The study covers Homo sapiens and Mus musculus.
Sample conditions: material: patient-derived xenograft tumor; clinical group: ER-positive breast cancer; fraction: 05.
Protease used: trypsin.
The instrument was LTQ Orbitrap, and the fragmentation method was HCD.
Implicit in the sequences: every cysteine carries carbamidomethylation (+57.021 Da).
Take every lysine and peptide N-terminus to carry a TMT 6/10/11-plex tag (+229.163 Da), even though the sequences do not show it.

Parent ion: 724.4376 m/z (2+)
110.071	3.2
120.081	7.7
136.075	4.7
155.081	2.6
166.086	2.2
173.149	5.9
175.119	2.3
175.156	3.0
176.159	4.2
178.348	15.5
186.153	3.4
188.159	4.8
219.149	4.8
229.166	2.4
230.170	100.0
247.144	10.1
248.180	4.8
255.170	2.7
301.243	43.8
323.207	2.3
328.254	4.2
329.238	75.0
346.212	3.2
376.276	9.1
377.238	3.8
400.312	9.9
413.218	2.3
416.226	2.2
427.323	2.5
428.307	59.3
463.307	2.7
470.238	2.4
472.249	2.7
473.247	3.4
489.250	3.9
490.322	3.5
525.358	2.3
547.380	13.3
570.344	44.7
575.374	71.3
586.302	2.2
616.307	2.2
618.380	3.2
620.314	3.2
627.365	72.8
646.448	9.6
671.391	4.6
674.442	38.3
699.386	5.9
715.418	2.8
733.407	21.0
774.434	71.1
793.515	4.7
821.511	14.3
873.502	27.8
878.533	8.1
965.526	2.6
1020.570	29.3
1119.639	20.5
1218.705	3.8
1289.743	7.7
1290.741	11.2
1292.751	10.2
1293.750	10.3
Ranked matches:
  VVFVFGPD[-18.0106]K | 90%
Formula: C66[13C]8H112N12[15N]2O15; Monoisotopic mass: 1446.8641 Da; Bond coverage: 7 of 8; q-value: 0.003; Protein's organism: Homo sapiens
Fragment annotation: y1 at 376.276, y3 at 570.344, y4 at 627.365, y5 at 774.434, y6 at 873.502, y7 at 1020.570, y8 at 1119.639, b1 at 329.238, b2 at 428.307, b3 at 575.374, b4 at 674.442, b5 at 821.511, b6 at 878.533, a1 at 301.243, a2 at 400.312, a3 at 547.380, a4 at 646.448, a5 at 793.515, GP internal at 155.081, VF-CO internal at 219.149, VF internal at 247.144, VFV internal at 346.212, imm F at 120.081, intact tag at 230.170